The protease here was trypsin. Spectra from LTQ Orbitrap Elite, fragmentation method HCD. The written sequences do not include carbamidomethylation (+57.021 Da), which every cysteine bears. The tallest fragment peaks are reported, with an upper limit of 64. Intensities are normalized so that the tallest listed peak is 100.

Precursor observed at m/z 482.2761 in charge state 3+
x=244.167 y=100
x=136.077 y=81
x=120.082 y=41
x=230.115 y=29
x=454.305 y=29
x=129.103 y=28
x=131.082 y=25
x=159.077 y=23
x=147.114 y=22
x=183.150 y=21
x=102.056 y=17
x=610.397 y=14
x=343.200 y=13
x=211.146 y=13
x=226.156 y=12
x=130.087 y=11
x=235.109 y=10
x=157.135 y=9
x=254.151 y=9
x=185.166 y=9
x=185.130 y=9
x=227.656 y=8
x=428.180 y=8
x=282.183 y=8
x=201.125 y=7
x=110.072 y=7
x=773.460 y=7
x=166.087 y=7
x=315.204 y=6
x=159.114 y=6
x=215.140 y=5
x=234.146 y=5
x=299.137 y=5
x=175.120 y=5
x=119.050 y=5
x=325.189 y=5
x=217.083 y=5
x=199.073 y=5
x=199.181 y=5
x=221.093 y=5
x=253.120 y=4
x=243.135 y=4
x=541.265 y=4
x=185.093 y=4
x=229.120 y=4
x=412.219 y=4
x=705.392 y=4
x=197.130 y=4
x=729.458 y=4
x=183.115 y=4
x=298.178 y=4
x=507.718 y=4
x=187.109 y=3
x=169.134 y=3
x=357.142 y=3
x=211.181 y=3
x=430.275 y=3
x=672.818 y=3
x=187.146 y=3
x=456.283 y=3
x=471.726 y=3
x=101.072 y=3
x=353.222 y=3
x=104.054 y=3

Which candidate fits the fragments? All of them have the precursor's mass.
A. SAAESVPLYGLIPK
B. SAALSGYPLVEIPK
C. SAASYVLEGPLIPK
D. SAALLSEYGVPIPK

D, peptide SAALLSEYGVPIPK. Matched b and y ions per candidate: 4 for A, 5 for B, 4 for C and 10 for D.

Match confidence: almost certain
Peaks accounted for:
102.056  imm. E
129.103  y1-H2O
130.087  y1-NH3
131.082  a2
136.077  imm. Y
147.114  y1
157.135  AL-CO internal
159.077  b2
169.134  VP-CO internal
183.115  LS-H2O internal
183.150  PI-CO internal
185.130  AL internal
197.130  VP internal
199.073  SE-H2O internal
201.125  LS internal
211.146  PI internal
217.083  SE internal
221.093  YG internal
226.156  y2-H2O
227.656  y4++
230.115  b3
244.167  y2
254.151  GVP internal
315.204  a4
325.189  b4-H2O
343.200  b4
454.305  y4
456.283  b5
610.397  y6
773.460  y7